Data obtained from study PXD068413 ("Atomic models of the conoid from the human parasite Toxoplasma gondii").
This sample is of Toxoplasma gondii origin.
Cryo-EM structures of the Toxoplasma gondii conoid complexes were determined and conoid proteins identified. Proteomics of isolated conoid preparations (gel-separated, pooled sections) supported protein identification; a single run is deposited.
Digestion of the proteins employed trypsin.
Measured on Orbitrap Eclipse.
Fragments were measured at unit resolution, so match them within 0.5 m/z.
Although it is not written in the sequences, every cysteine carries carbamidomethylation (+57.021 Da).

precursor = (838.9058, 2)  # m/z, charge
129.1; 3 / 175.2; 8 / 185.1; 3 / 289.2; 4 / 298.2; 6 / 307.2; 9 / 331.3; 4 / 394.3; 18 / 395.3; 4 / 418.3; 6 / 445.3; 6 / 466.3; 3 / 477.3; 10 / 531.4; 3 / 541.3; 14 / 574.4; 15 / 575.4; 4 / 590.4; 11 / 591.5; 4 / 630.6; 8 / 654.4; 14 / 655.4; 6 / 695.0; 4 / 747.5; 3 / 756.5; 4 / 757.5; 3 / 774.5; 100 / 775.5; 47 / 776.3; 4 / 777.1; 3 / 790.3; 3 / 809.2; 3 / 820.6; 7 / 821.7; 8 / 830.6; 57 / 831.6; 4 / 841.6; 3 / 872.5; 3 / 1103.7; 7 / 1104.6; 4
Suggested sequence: CKELQETVDNERR
Conf.: 0.99
Formula: C66H113N23O26S; Mass error: +1.3 ppm; Bonds covered: 6 of 12; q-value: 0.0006; Measured neutral mass: 1675.797 Da; Order taken from the database: C1-K2, Q5-D9, N10-E11
Peak annotations: 175.2 is y1, 289.2 is b2, 331.3 is y2, 418.3 is b3, 531.4 is b4, 574.4 is y4, 575.4 is y4 13C, 630.6 is y10++, 695.0 is y11++, 1103.7 is b9, 1104.6 is b9 13C